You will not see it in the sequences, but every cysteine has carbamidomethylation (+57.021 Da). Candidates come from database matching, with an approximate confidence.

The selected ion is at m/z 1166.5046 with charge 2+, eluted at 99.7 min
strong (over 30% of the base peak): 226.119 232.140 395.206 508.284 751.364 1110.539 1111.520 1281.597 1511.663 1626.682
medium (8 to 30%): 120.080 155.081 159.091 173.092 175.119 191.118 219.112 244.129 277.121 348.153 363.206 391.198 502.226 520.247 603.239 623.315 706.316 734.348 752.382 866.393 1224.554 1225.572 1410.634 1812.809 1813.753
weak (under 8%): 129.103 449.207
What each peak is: y9 1110.54, y11 1281.60, b3-H2O 226.12, y6 751.36, y3 395.21, y4 508.28, y14 1626.68, y13 1511.66, y2 232.14, F immonium 120.08, y15 1812.81, b2-H2O 155.08, y7 866.39, y12 1410.63, y5 623.32, y10 1224.55, internal-AFE 348.15, internal-AF 219.11, W immonium 159.09, y1 175.12, b4 391.20, internal-PFDQD 603.24, b3 244.13, internal-AF-CO 191.12, b5-H2O 502.23, b5 520.25, b6 706.32, b2 173.09, y6-NH3 734.35
Possible peptides:
1) ATAFEWDTEGNPFDQDIYGR (0.99)
Chemical formula: C104H142N26O36; Monoisotopic mass: 2331.0080 Da; Explained intensity: 85%; Backbone bonds with an ion: 17 of 19; Protein match: Serpin H1 (Serpinh1, P29457); Residues: 353-372; Species: Rattus norvegicus; Measured neutral mass: 2330.995 Da; Cleavage: one end was not made by the enzyme

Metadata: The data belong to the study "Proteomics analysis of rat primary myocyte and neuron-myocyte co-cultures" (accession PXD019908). Biological source: Rattus norvegicus. Conditions of this sample: material: neonatal cardiomyocyte and sympathetic neuron co-culture cells; treatment: co-culture with sympathetic stellate neurons. The proteins had been digested by trypsin. Instrument used: Q Exactive.